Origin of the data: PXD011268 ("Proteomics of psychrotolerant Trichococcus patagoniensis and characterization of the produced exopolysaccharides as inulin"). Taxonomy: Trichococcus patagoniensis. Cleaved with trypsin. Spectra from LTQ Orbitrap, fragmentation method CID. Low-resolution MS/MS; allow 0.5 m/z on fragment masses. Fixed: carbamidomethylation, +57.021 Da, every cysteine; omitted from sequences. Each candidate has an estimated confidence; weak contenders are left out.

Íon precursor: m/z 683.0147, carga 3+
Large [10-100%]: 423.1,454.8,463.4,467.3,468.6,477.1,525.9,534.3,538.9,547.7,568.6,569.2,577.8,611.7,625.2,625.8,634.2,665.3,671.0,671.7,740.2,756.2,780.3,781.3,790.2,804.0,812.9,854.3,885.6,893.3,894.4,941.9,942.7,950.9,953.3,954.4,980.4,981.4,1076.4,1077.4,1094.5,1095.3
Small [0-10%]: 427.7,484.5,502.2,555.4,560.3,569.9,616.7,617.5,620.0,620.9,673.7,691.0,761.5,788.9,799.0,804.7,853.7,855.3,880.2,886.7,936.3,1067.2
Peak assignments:
mz,ion
423.1,y3
427.7,b7^2
477.1,b8^2
534.3,b9^2
547.7,y9^2
555.4,y14^3
577.8,b10^2
634.2,b11^2
665.3,y5
740.2,b6
756.2,b13^2
780.3,y6
781.3,y6+i
804.0,b14-H2O^2
812.9,b14^2
854.3,b7
855.3,b7+i
893.3,y7
936.3,b8-NH3
950.9,b16^2
953.3,b8
954.4,b8+i
980.4,y8
981.4,y8+i
1067.2,b9
1094.5,y9
1095.3,y9+i
Possible sequences:
1. YGYRAENVNSLDELYIK (confidence 0.99)
Modifications: none; Formula: C92H139N23O30; Precursor mass error: +8.0 ppm; Explained intensity: 57%; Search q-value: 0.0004; Precursor neutral mass: 2046.022 Da; Residues the ladder does not order: Y1-Y3, R4-E6, Y15-I16